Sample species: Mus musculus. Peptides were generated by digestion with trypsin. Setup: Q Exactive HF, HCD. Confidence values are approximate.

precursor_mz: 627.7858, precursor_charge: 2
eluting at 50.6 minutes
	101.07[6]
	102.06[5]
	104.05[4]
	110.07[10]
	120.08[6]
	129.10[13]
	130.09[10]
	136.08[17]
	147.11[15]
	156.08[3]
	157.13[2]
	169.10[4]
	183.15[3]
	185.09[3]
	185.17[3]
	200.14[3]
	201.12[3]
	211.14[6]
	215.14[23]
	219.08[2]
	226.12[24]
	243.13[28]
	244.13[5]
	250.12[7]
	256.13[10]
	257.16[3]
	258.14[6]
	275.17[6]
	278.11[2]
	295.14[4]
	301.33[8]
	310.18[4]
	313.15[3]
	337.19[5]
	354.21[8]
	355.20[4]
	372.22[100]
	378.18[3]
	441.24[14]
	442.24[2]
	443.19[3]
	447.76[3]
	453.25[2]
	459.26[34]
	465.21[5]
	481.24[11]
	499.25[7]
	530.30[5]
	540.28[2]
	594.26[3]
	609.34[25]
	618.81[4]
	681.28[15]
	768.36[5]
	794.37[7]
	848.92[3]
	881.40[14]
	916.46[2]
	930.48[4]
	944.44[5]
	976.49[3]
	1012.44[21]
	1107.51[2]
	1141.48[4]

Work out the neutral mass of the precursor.
Result 1253.557 Da; calc: (m/z − 1.00728) × 2.

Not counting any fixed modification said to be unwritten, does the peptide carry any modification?
No, none to report.

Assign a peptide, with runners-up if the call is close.
LEMSISESCQK
Conf.: 99%

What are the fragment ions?
101.07: Imm-Q | 102.06: Imm-E | 104.05: Imm-M | 129.10: y1-H2O | 130.09: y1-NH3 | 147.11: y1 | 215.14: a2 | 243.13: b2 | 257.16: y2-H2O | 258.14: y2-NH3 | 275.17: y2 | 378.18: y3 | 443.19: b4-H2O | 465.21: y4 | 594.26: y5 | 681.28: y6 | 794.37: y7 | 881.40: y8 | 1012.44: y9 | 1141.48: y10